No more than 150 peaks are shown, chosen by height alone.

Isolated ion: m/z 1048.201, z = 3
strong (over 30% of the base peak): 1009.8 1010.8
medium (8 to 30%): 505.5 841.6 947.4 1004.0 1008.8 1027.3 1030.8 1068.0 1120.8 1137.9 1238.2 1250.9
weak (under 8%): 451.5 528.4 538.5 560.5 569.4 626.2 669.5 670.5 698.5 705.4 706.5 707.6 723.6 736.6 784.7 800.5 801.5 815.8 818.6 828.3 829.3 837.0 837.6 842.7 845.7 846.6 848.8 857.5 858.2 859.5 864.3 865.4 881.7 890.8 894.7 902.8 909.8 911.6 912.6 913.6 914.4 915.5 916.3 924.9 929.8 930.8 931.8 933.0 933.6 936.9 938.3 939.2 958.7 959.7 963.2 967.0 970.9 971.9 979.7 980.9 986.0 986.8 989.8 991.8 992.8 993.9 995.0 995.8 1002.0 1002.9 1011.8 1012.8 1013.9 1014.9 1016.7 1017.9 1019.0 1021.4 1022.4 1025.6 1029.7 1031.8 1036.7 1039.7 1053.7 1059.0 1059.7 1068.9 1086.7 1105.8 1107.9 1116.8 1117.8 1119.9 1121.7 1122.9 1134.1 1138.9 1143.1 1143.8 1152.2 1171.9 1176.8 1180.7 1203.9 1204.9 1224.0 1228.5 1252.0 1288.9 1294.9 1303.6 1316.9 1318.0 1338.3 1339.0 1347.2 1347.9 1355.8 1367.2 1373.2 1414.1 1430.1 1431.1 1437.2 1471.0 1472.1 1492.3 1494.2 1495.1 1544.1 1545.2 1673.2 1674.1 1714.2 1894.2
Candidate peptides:
1. NRQEGLM[Oxidation]IASSLLNEGYLQPAGDMSK[TMTpro], probability 99%
Mods: oxidation on M7 and a TMTpro tag on K26; Calculated mass: 3141.5759 Da; Explained intensity: 53%; Cleavages seen: 19 of 25; Measured neutral mass: 3141.581 Da
Fragment ions:
y(1)	451.5
y(7) 2+	505.5
y(2)	538.5
y(3)	669.5
b(6)	698.5
y(4)	784.7
y(5)	841.6
y(5) iso1	842.7
b(7)	845.7
b(7) iso1	846.6
y(6)	912.6
y(6) iso1	913.6
b(17) 2+	947.4
b(8)	958.7
b(8) iso1	959.7
y(7)-H2O	991.8
y(7)-H2O iso1	992.8
b(18) 2+	1004.0
y(7)	1009.8
y(7) iso1	1010.8
b(9)	1029.7
b(19) 2+	1068.0
b(10)	1116.8
b(10) iso1	1117.8
y(8)-H2O	1119.9
y(8)-NH3	1120.8
y(8)-NH3 iso1	1121.7
y(8)	1137.9
y(8) iso1	1138.9
b(11)	1203.9
b(11) iso1	1204.9
y(9)	1250.9
y(9) iso1	1252.0
b(12)	1316.9
b(12) iso1	1318.0
y(11)	1471.0
y(11) iso1	1472.1
b(14)	1544.1
b(14) iso1	1545.2
y(13)	1714.2

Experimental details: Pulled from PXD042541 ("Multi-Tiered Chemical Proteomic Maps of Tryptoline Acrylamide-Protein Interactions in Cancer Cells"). In terms of species, the sample is from Homo sapiens. Proteolytic enzyme: trypsin. The technique used to fragment the peptides was CID. MS2 resolution: low (0.5 m/z tolerance).